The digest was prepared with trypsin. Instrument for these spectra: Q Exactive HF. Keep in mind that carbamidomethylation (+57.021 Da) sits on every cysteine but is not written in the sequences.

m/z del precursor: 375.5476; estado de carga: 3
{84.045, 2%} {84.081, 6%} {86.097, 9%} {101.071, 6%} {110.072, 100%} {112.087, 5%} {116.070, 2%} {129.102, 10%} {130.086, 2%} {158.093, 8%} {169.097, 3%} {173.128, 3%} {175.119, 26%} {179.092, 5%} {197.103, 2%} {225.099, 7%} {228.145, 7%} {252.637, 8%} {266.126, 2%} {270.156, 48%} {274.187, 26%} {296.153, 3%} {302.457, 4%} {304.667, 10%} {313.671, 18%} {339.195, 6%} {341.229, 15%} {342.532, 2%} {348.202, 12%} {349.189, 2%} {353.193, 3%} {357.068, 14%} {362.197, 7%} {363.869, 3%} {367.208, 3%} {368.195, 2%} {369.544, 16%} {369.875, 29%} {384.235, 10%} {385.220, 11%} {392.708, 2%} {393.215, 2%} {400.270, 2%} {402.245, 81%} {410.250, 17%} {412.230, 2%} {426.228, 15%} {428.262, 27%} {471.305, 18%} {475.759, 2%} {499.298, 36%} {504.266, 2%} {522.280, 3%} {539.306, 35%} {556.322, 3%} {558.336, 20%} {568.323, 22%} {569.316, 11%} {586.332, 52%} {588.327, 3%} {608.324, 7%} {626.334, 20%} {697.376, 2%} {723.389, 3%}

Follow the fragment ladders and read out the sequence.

The uncharged mass of the precursor at m/z 375.5476 (3+) is 1123.621 Da.

y series | from C-terminus | start H2O + H+ (19.018):
y1 175.119: +156.101 = R
y2 274.187: +99.068 = V
y3 402.245: +128.058 = Q
y4 539.306: +137.061 = H
y5 626.334: +87.028 = S
y6 697.376: +71.042 = A
From the last y ion up to MH+: 427.25 = a gap of unknown composition

Series: b; read from: N-terminus; start: a proton (1.007):
b2 228.145: +227.138 = possibly A + R, or L/I + N, or Q + V (order not shown)
b3 341.229: +113.084 = L/I
b4 428.262: +87.033 = S
b5 499.298: +71.036 = A
b6 586.332: +87.034 = S
b7 723.389: +137.057 = H
Step from the last b ion to MH+ less water: 383.23 = a gap of unknown composition

So far the sequence reads <gap 227.138>LSASHQVR, with masses in place of the unread parts. Mass does not tell L from I, so L stands for either.

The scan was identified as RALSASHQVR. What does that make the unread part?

227.138 Da is RA, whose residues add up to 227.138.
Whole peptide: calculated 1123.621 Da, measured 1123.621.

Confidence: 99%
Peak identities:
84.045	Q-NH3 immonium
86.097	L/I immonium
101.071	Q immonium
110.072	H immonium
112.087	R-NH3 immonium
158.093	y1-NH3
175.119	y1
197.103	int SH-CO
225.099	int SH
228.145	b2
266.126	int HQ
270.156	y4^2
274.187	y2
304.667	y5-H2O^2
313.671	y5^2
341.229	b3
349.189	y6^2
353.193	b7-H2O^2
362.197	b7^2
369.544	precursor-H2O^3
369.875	precursor-NH3^3
384.235	y3-H2O
385.220	y3-NH3
392.708	y7^2
402.245	y3
410.250	b4-H2O
426.228	b8^2
428.262	b4
471.305	a5
475.759	b9^2
499.298	b5
522.280	y4-NH3
539.306	y4
558.336	a6
568.323	b6-H2O
586.332	b6
608.324	y5-H2O
626.334	y5
697.376	y6
723.389	b7